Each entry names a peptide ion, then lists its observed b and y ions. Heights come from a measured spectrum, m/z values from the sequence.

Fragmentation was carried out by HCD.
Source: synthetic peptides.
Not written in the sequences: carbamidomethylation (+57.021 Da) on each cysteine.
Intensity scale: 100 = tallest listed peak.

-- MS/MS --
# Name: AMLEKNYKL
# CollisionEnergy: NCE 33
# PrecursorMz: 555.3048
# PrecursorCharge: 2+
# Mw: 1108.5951
          m/z intensidade %    atribuição
       132.10            12          y(1)
       203.08           100          b(2)
       260.20            25          y(2)
       316.17            17          b(3)
       333.20             2        y(5)^2
       397.72            11        y(6)^2
       423.26            10          y(3)
       445.21             9          b(4)
       454.27            37        y(7)^2
       489.76             4        b(8)^2
       519.79            31        y(8)^2
       537.30            26          y(4)
       573.31             4          b(5)
       665.40            48          y(5)
       687.35            16          b(6)
       794.44            75          y(6)
       850.41            22          b(7)
       907.52            96          y(7)
       978.51             2          b(8)
      1038.57             6          y(8)

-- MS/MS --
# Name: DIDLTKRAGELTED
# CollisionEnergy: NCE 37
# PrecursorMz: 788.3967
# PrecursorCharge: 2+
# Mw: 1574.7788
          m/z intensidade %    atribuição
       134.04            14          y(1)
       229.12            83          b(2)
       263.09             9          y(2)
       344.15           100          b(3)
       364.14             8          y(3)
       457.23             6          b(4)
       477.22             1          y(4)
       509.76             1        y(9)^2
       550.29            12       b(10)^2
       558.28             5          b(5)
       560.29             2       y(10)^2
       606.83             4       b(11)^2
       616.83             5       y(11)^2
       674.34             7       y(12)^2
       721.88             4       b(13)^2
       730.88             4       y(13)^2
       842.47             8          b(7)
       890.42            19          y(8)
       913.51             3          b(8)
       970.53             9          b(9)
      1018.52            25          y(9)
      1099.57            33         b(10)
      1119.56            41         y(10)
      1212.66             7         b(11)
      1232.65            20         y(11)
      1313.71             3         b(12)
      1347.68            26         y(12)

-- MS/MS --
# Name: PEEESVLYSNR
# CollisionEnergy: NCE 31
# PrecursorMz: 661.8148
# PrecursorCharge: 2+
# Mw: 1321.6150
          m/z intensidade %    atribuição
       175.12             9          y(1)
       227.10            93          b(2)
       289.16             6          y(2)
       356.15            50          b(3)
       376.19            32          y(3)
       485.19            37          b(4)
       539.26            53          y(4)
       572.22            15          b(5)
       652.34            79          y(5)
       671.29             9          b(6)
       751.41            30          y(6)
       784.37             5          b(7)
       838.44            66          y(7)
       947.44             2          b(8)
       967.48            45          y(8)
      1096.53           100          y(9)
      1225.57            44         y(10)

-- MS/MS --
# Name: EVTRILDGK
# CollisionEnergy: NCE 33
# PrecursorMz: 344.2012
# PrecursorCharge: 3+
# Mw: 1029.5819
          m/z intensidade %    atribuição
       147.11            65          y(1)
       204.13           100          y(2)
       216.63             2        y(4)^2
       229.12             4          b(2)
       319.16            79          y(3)
       351.22             8        y(6)^2
       401.74            15        y(7)^2
       414.23             6        b(7)^2
       432.25            15          y(4)
       486.27             4          b(4)
       545.33             3          y(5)
       599.35            30          b(5)
       802.48             3          y(7)

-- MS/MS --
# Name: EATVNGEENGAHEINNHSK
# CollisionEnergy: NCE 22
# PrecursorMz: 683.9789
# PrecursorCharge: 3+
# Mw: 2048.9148
          m/z intensidade %    atribuição
       201.09             6          b(2)
       302.13             7          b(3)
       401.20             4          b(4)
       515.25             1          b(5)
       553.77             1       y(10)^2
       610.79             3       y(11)^2
       675.31            13       y(12)^2
       739.83             6       y(13)^2
       768.35            48       y(14)^2
       825.37           100       y(15)^2
       874.90            20       y(16)^2
       925.42            20       y(17)^2

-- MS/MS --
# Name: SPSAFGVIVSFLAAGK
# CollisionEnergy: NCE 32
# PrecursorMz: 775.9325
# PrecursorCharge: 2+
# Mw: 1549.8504
          m/z intensidade %    atribuição
       147.11            14          y(1)
       185.09            56          b(2)
       204.13            32          y(2)
       272.12            45          b(3)
       275.17            43          y(3)
       343.16            48          b(4)
       346.21            57          y(4)
       459.29            41          y(5)
       490.23            20          b(5)
       547.25            15          b(6)
       606.36            36          y(6)
       646.32            31          b(7)
       693.39            69          y(7)
       732.42             9       y(15)^2
       759.40            13          b(8)
       792.46            69          y(8)
       905.55            84          y(9)
       945.50             4         b(10)
      1004.61            23         y(10)
      1061.64           100         y(11)
      1092.57             3         b(11)
      1205.66             2         b(12)
      1208.70            57         y(12)
      1279.74            19         y(13)
      1366.77            20         y(14)

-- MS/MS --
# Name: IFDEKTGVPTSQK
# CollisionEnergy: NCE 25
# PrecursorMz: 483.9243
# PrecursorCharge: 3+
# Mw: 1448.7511
          m/z intensidade %    atribuição
       147.11             3          y(1)
       261.16            21          b(2)
       275.17             2          y(2)
       280.66            73        y(5)^2
       317.17             1        b(5)^2
       330.19             1        y(6)^2
       362.20             6          y(3)
       367.69             1        b(6)^2
       376.19             3          b(3)
       396.20             1        b(7)^2
       409.22             1        y(8)^2
       445.73             3        b(8)^2
       463.25             8          y(4)
       473.27            10        y(9)^2
       494.26             1        b(9)^2
       505.23             2          b(4)
       537.79            19       y(10)^2
       544.78             1       b(10)^2
       560.30            67          y(5)
       588.30             1       b(11)^2
       595.31            95       y(11)^2
       633.32             1          b(5)
       652.33             1       b(12)^2
       659.37             1          y(6)
       668.84           100       y(12)^2
       716.39             7          y(7)
       734.37             1          b(6)
       791.39             5          b(7)
       817.44            10          y(8)
       890.46             8          b(8)
       945.54             1          y(9)
      1074.58             1         y(10)
      1189.61             1         y(11)

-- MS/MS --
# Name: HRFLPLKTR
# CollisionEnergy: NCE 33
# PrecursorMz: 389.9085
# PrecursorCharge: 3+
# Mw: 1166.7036
          m/z intensidade %    atribuição
       147.59             5        b(2)^2
       175.12           100          y(1)
       221.12            14        b(3)^2
       276.17            20          y(2)
       277.66            24        b(4)^2
       294.17            22          b(2)
       307.70            12        y(5)^2
       326.19            19        b(5)^2
       404.26            59          y(3)
       441.24            17          b(3)
       515.83             3        y(8)^2
       517.35            44          y(4)
       554.32            49          b(4)
       614.40            43          y(5)
       764.46             3          b(6)

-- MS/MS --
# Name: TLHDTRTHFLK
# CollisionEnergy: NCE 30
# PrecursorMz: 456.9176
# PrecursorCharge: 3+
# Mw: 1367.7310
          m/z intensidade %    atribuição
       147.11            27          y(1)
       204.14             1        y(3)^2
       215.14             9          b(2)
       260.20            13          y(2)
       323.19             1        y(5)^2
       352.20             8          b(3)
       362.69             1        b(6)^2
       401.24             1        y(6)^2
       407.27             7          y(3)
       413.21             1        b(7)^2
       451.76            47        y(7)^2
       467.22            11          b(4)
       481.74            23        b(8)^2
       509.28            19        y(8)^2
       544.32             1          y(4)
       555.28            14        b(9)^2
       577.81           100        y(9)^2
       611.82             3       b(10)^2
       634.35             6       y(10)^2
       645.37             1          y(5)
       724.37             1          b(6)
       801.47             1          y(6)
       825.42             1          b(7)
       902.52             7          y(7)
       962.48             3          b(8)
      1017.55             5          y(8)

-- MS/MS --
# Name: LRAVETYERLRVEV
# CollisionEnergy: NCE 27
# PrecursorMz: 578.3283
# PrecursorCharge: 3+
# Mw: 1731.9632
          m/z intensidade %    atribuição
       118.09            14          y(1)
       386.25            32        y(6)^2
       502.30             9          y(4)
       569.34            47          b(5)
       582.82           100        y(9)^2
       615.38            10          y(5)
       647.34             8       y(10)^2
       670.39            13          b(6)
       696.88            10       y(11)^2
       732.40            54       y(12)^2
       962.49            16          b(8)

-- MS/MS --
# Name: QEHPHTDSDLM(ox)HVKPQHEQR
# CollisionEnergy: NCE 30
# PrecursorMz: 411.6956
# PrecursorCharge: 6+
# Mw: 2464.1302
          m/z intensidade %    atribuição
       175.12            30          y(1)
       265.47             7        y(6)^3
       285.14            20        y(4)^2
       303.18            83          y(2)
       386.88            97        y(9)^3
       395.17             5          b(3)
       397.70            98        y(6)^2
       432.22            72          y(3)
       435.89            24       y(10)^3
       461.75            60        y(7)^2
       473.58            13       y(11)^3
       492.22             5          b(4)
       511.28            37        y(8)^2
       511.92             5       y(12)^3
       569.28            75          y(4)
       579.81            51        y(9)^2
       697.34            19          y(5)
       794.39           100          y(6)
       922.49            29          y(7)